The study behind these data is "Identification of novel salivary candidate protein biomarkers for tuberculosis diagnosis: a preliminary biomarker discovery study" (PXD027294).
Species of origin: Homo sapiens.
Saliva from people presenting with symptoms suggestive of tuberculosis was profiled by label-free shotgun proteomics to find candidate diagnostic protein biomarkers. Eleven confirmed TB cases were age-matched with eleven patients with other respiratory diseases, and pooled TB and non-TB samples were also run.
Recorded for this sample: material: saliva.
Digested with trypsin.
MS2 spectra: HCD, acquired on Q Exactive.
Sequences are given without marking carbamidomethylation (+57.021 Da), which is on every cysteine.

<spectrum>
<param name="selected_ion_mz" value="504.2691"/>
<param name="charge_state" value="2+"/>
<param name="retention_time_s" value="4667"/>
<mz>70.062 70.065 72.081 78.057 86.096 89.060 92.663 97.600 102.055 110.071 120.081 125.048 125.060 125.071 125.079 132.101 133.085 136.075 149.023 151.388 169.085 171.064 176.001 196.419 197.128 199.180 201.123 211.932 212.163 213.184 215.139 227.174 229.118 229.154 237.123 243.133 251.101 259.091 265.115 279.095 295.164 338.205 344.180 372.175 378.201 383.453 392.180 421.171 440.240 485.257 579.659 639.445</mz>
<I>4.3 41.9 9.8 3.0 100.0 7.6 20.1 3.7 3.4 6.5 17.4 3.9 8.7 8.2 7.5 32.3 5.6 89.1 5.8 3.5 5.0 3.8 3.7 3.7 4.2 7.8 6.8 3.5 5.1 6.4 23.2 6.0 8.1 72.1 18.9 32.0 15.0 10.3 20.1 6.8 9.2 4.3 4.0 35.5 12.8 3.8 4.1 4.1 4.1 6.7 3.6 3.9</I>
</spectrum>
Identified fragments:
| m/z | ion |
|---|---|
| 132.101 | y1 +L |
| 295.164 | y2 +Y |
| 243.133 | b2 +IE |
| 372.175 | b3 +E |
| 485.257 | b4 +I |
| 392.180 | y3-H2O |
| 215.139 | a2 |
| 344.180 | a3 |
| 199.180 | int. IL-CO |
| 201.123 | int. LD-CO |
| 227.174 | int. IL |
| 229.118 | int. LD |
| 251.101 | int. DY-CO |
| 259.091 | int. EE |
| 279.095 | int. DY |
| 86.096 | Imm-L/I |
| 102.055 | Imm-E |
| 136.075 | Imm-Y |
Interpretation: IEEILDYL (confidence 95%)
Mods: none; Formula: C47H74N8O16; Precursor mass error: +1.4 ppm; Explained intensity: 54%; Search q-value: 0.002; Protein match: Carbonic anhydrase 6 (CA6, P23280); Species: Homo sapiens; Measured neutral mass: 1006.524 Da; Specificity: one end was not made by the enzyme; Order not shown by the fragments: I1-E2, L5-D6